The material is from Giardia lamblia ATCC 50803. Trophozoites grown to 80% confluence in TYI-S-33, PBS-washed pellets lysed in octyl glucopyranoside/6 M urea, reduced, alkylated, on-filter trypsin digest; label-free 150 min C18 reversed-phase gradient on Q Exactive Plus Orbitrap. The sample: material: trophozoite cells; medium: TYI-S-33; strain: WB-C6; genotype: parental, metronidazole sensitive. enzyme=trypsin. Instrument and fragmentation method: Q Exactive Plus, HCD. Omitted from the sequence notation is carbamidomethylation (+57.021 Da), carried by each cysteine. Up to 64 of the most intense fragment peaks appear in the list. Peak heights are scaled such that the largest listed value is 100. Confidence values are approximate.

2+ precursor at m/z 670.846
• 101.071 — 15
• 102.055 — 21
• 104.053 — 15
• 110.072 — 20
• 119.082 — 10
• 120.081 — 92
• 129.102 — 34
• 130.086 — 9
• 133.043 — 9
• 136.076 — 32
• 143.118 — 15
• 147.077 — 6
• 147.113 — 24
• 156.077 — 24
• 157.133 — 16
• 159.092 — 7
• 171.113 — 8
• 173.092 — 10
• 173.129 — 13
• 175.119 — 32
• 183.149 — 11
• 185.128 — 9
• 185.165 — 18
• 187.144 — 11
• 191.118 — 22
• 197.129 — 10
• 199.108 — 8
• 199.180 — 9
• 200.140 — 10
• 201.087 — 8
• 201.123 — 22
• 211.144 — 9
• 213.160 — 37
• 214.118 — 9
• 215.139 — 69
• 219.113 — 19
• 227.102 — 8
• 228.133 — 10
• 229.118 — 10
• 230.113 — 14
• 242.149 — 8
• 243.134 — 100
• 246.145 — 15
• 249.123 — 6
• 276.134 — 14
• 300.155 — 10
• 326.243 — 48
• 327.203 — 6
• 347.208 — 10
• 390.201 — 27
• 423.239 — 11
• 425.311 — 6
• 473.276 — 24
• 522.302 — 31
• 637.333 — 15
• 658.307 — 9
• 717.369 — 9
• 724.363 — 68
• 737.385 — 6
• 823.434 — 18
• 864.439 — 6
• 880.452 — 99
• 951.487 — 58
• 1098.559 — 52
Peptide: LEFAGVSDVFTR (confidence 0.99)
Calculated monoisotopic mass: 1339.6772 Da
Intensity explained: 55%
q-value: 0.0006
Organism: Giardia intestinalis
Peptide ends: one end was not made by the enzyme
Order not fixed by the main ion series: L1-E2, F10-T11
Identified fragments:
102.055 → immonium E
120.081 → immonium F
175.119 → y(1)
191.118 → int FA-CO
215.139 → a(2)
219.113 → int FA
228.133 → int AGV
243.134 → b(2)
249.123 → int FT
276.134 → int FAG
390.201 → b(3)
423.239 → y(3)
522.302 → y(4)
637.333 → y(5)
724.363 → y(6)
823.434 → y(7)
880.452 → y(8)
951.487 → y(9)
1098.559 → y(10)